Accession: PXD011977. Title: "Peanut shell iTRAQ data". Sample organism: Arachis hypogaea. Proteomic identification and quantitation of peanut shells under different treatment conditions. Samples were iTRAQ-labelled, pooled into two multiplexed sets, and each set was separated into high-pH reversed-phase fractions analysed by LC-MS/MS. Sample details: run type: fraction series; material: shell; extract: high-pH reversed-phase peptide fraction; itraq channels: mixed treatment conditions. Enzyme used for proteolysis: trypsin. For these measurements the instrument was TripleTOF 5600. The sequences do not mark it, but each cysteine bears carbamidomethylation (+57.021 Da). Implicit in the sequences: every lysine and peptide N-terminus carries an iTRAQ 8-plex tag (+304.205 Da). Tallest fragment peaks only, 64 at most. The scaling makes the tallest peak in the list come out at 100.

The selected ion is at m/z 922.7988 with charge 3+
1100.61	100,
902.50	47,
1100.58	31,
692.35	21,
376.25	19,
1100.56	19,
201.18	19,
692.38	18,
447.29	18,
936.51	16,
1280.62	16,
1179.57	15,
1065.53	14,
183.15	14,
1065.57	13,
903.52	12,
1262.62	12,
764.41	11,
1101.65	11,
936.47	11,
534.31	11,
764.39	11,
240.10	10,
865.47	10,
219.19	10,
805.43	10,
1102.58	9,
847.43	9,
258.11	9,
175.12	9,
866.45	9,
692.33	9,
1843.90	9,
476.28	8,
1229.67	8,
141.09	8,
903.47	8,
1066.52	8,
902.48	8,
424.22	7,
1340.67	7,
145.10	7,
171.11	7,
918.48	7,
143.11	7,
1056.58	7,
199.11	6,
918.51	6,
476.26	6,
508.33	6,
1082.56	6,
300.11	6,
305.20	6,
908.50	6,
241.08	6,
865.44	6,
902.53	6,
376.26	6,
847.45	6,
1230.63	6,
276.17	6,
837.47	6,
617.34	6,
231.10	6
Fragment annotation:
- 175.12: y1 +R
- 476.28: y4 +TVT
- 692.35: y6 +SE
- 805.43: y7 +I
- 902.50: y8 +P
- 1100.61: y10 +PT
- 1066.52: y19++
- 376.25: b1 +A
- 447.29: b2 +A
- 534.31: b3 +S
- 764.41: b5 +TE
- 865.47: b6 +T
- 936.51: b7 +A
- 1065.53: b8 +E
- 1179.57: b9 +N
- 1280.62: b10 +T
- 1340.67: y12-NH3
- 847.45: b6-H2O
- 918.48: b7-H2O
- 1262.62: b10-H2O
- 908.50: a7
- 171.11: int(PT-CO)
- 199.11: int(PT)
- 231.10: int(TE)
- 240.10: int(EQ-H2O)
- 258.11: int(EQ)
What it could be: {"AASTETAENTEQEPTPISETVTR": "confident, 99%"}
Modifications: only the fixed ones; Precursor error: +8.5 ppm; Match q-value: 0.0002; Organism: Arachis hypogaea; Neutral mass: 2765.375 Da; Order not shown by the fragments: E11-E13, P14-T15, S18-E19, T20-T22